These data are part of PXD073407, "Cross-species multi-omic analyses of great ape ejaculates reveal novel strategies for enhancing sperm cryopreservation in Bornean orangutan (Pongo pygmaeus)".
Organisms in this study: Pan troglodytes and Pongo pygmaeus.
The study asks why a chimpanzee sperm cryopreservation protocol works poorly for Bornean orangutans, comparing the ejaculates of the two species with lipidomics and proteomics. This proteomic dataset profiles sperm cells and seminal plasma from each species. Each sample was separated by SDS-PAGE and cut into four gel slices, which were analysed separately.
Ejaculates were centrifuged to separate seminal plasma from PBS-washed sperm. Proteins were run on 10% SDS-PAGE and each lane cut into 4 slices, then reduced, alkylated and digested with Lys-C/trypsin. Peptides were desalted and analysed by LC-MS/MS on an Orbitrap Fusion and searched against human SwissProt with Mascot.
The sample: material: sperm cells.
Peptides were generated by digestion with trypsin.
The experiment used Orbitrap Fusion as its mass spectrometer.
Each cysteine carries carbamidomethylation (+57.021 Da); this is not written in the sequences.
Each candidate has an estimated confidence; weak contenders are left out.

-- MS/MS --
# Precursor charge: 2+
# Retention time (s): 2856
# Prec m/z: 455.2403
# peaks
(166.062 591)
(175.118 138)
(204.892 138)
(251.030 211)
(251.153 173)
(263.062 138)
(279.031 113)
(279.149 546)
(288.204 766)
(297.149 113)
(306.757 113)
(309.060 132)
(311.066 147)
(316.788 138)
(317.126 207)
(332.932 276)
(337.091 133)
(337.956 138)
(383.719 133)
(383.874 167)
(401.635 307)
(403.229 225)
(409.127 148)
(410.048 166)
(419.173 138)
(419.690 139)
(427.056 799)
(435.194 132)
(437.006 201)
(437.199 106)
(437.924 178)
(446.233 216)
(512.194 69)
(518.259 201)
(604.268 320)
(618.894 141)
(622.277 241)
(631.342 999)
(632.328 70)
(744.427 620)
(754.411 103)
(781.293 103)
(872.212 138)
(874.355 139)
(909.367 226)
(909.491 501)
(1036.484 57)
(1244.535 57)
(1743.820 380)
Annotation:
| m/z | ion |
|---|---|
| 631.342 | y5 |
| 288.204 | y2 |
| 744.427 | y6 |
| 166.062 | b1 |
| 279.149 | b2 |
| 604.268 | b5-H2O |
| 622.277 | b5 |
| 403.229 | y3 |
| 446.233 | precursor-H2O²⁺ |
| 518.259 | y4 |
| 251.153 | a2 |
| 175.118 | y1 |
Peptide matches: {"[+27.9949]-HILDDIR": 0.85}
Modified residues: formylation on the N-terminus
Error: -6.1 ppm
Bond coverage: 6 of 6
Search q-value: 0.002
Source protein: SPACA5 isoform 1 (CK820_G0053149, A0A663D795)
Protein positions: 107-113
Species: Pan troglodytes
Precursor neutral mass: 908.466 Da
Residues whose order the peaks leave open: none